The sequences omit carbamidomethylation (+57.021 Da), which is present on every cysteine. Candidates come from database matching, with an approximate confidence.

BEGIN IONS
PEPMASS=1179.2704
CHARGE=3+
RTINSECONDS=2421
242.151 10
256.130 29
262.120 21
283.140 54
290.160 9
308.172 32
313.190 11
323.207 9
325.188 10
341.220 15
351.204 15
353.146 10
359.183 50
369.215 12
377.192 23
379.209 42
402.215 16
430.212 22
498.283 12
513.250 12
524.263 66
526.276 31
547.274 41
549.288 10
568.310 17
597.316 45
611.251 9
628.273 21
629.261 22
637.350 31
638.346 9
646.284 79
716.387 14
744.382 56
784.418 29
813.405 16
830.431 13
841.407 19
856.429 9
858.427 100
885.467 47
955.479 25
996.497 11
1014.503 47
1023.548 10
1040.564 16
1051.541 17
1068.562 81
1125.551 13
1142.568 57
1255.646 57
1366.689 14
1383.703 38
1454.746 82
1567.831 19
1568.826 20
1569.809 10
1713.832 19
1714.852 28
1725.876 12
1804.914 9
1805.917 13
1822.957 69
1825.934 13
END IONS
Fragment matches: y2+ +W[+15.9949]R at 377.192 | y3+ +F at 524.263 | y4+ +I at 637.350 | y5+ +F at 784.418 | y6+ +T at 885.467 | y7+ +E at 1014.503 | y8+ +Q at 1142.568 | y9+ +L at 1255.646 | y10+ +Q at 1383.703 | y11+ +A at 1454.746 | y12+ +I at 1567.831 | y14+ +GT at 1725.876 | y15+ +P at 1822.957 | b3+ +GLH at 308.172 | b4+ +A at 379.209 | b5+ +F at 526.276 | b6+ +A at 597.316 | b7+ +F at 744.382 | b8+ +N at 858.427 | b9+ +P at 955.479 | b10+ +I at 1068.562 | b16+ at 1713.832 | y2-H2O+ at 359.183 | y7-H2O+ at 996.497 | y8-NH3+ at 1125.551 | y10-NH3+ at 1366.689 | y15-H2O+ at 1804.914 | y15-NH3+ at 1805.917 | b3-H2O+ at 290.160 | b8-NH3+ at 841.407 | b10-NH3+ at 1051.541 | a5+ at 498.283 | a7+ at 716.387 | a8+ at 830.431 | a10+ at 1040.564 | int QL at 242.151 | int PGT at 256.130 | int FN at 262.120 | int PAN at 283.140 | int IAQ at 313.190 | int NPI at 325.188 | int PGTI at 369.215 | int AFNP at 430.212 | int PGTIAQ at 568.310 | int PANFTD at 646.284 | y12+ 13C at 1568.826
Proposed peptide: GLHAFAFNPIPANFTDPGTIAQLQETFIFW[+15.9949]R
Estimated confidence: 75%
Also possible: anything else - 25%

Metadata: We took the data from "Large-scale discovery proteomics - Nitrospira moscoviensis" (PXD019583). Sample species: Nitrospira moscoviensis. The sample: strain: M-1; genome: NZ_CP011801.1; material: cells; medium: NOB mineral salts medium with nitrite; setting: membrane bioreactor, steady state; extract: membrane protein fraction (DDM solubilised). The protease here was trypsin. Measured on Q Exactive.